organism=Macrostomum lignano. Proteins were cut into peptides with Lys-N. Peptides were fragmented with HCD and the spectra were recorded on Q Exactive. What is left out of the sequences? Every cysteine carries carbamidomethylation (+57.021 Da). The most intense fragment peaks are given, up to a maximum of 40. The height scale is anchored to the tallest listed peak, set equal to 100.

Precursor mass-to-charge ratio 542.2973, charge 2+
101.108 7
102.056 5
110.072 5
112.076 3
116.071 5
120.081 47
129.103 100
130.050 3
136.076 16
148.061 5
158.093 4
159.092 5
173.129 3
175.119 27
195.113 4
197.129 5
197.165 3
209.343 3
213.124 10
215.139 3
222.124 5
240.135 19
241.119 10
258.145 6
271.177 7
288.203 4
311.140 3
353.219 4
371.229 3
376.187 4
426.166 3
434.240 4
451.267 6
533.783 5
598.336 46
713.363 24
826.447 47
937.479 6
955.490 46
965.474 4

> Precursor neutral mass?
Take the m/z, subtract 1.00728, multiply what remains by 2, and you get 1082.580 Da.

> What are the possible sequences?
1. KELDFYLR 99%

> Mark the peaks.
a1 101.11
E immonium 102.06
F immonium 120.08
Y immonium 136.08
y1-NH3 158.09
y1 175.12
b2-H2O 240.14
b2-NH3 241.12
b2 258.15
y2-NH3 271.18
y2 288.20
int. FY 311.14
b3-H2O 353.22
b3 371.23
int. LDF 376.19
int. DFY 426.17
y3-NH3 434.24
y3 451.27
p-NH3(2+) 533.78
y4 598.34
y5 713.36
y6 826.45
y7-H2O 937.48
y7 955.49

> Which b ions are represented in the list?
b2 and b3.

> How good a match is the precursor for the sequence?
That is an error of +3.7 ppm, since the calculated m/z is 542.2953.

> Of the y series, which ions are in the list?
y1, y2, y3, y4, y5, y6 and y7.

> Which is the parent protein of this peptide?
40S ribosomal protein S8 (A0A1I8JNM9), residues 218 to 225 (shared; other genes: 5).